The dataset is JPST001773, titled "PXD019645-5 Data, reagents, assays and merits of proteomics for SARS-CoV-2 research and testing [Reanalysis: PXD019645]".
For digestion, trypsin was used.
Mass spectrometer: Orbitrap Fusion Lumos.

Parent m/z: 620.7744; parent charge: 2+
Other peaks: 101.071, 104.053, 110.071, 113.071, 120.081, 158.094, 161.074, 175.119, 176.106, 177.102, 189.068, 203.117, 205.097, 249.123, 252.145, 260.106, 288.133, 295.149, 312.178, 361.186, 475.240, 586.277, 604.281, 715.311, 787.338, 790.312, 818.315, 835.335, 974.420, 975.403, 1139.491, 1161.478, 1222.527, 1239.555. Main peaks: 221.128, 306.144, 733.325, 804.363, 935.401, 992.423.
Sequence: TFGMAEEYHR
P(correct): 99%
Formula: C54H77N15O17S; Error: -0.0 ppm; Bonds covered: 9 of 9; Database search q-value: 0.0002; Residues the ladder does not order: none
Ions assigned: 175.119 [y1 +R], 312.178 [y2 +H], 475.240 [y3 +Y], 604.281 [y4 +E], 733.325 [y5 +E], 804.363 [y6 +A], 935.401 [y7 +M], 992.423 [y8 +G], 1139.491 [y9 +F], 249.123 [b2 +TF], 306.144 [b3 +G], 158.094 [y1-NH3], 295.149 [y2-NH3], 586.277 [y4-H2O], 715.311 [y5-H2O], 787.338 [y6-NH3], 974.420 [y8-H2O], 975.403 [y8-NH3], 288.133 [b3-H2O], 221.128 [a2], 161.074 [int. GM-CO], 177.102 [int. FG-CO], 189.068 [int. GM], 205.097 [int. FG], 260.106 [int. GMA], 104.053 [immonium M], 110.071 [immonium H], 120.081 [immonium F]